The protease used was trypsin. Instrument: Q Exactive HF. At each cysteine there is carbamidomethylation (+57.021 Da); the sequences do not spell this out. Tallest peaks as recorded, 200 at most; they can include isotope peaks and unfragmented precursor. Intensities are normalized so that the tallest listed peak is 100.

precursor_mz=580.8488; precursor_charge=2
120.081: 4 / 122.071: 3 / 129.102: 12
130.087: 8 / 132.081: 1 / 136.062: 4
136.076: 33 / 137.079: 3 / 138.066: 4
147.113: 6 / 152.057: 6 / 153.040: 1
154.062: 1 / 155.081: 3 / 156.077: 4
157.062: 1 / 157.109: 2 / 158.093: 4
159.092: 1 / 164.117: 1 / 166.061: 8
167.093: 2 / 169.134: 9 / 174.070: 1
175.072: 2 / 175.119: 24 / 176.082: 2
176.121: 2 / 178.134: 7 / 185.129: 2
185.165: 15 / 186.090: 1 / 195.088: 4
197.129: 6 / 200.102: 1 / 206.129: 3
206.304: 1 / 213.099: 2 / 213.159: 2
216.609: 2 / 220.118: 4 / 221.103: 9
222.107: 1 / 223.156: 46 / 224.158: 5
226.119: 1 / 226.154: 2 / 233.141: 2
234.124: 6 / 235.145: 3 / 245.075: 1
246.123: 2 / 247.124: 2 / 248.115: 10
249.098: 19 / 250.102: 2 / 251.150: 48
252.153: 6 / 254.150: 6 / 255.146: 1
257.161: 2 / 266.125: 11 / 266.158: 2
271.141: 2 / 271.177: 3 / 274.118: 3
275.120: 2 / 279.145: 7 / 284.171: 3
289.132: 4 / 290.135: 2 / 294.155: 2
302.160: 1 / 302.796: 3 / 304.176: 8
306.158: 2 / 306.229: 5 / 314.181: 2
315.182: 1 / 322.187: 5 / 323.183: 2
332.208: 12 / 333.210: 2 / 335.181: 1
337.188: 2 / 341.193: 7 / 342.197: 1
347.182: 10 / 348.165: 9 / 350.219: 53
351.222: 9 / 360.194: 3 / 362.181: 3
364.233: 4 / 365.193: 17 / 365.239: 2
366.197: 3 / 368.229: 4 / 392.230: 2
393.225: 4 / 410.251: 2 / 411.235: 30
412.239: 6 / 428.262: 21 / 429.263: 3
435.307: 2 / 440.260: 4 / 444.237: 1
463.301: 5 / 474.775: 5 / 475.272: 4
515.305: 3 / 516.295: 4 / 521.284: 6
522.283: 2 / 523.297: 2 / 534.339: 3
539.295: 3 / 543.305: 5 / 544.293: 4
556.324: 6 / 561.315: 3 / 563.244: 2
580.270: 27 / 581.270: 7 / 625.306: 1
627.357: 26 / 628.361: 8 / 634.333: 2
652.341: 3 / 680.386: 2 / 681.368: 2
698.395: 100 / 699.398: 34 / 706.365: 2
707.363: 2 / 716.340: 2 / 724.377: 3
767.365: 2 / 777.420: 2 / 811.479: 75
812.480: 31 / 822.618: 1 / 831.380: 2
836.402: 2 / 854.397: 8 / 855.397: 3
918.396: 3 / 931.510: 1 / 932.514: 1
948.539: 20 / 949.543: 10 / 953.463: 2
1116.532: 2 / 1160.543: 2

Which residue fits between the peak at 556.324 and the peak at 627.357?
Subtraction gives 71.033, which matches the residue mass of alanine (A) (71.037).

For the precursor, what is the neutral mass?
The calculation (m/z − 1.00728) × 2 returns 1159.683 Da.

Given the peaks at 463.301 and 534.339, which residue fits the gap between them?
The gap comes to 71.038. The residue that fits is alanine (A), residue mass 71.037.

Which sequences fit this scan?
  VIHLAAQPGVR 99%

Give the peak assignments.
y1 175.119, y4 428.262, y5 556.324, y6 627.357, y6^2 314.181, y7 698.395, y8 811.479, y9 948.539, y9^2 474.775, b2 213.159, b3 350.219, b4 463.301, b5 534.339, y1-H2O 157.109, y1-NH3 158.093, y2-NH3 257.161, y4-H2O 410.251, y4-NH3 411.235, y5-NH3 539.295, y7-NH3 681.368, y9-NH3 931.510, b3-H2O 332.208, a2 185.165, a4 435.307, internal PG 155.081, internal LA 185.129, internal AQ 200.102, internal IH-CO 223.156, internal QP 226.119, internal IH 251.150, internal PGV 254.150, internal AAQ 271.141, internal HLA 322.187, internal IHL 364.233, internal HLAA 393.225, y1 iso1 176.121, internal IH-CO iso1 224.158, internal IH iso1 252.153, b3-H2O iso1 333.210, b3 iso1 351.222, internal IHL iso1 365.239, y4-NH3 iso1 412.239, y4 iso1 429.263, y9^2 iso1 475.272, y6 iso1 628.361, y7 iso1 699.398, y8 iso1 812.480, y9-NH3 iso1 932.514, y9 iso1 949.543
Likely co-fragmented peptide: QHVPVYVSDEM(ox)VGHK, charge 3, m/z 580.95; its peaks: y1 147.113, b2 266.125, y2 284.171, y3 341.193, b3 365.193, y4 440.260, b5 561.315, y6 716.340, b6 724.377, y8 918.396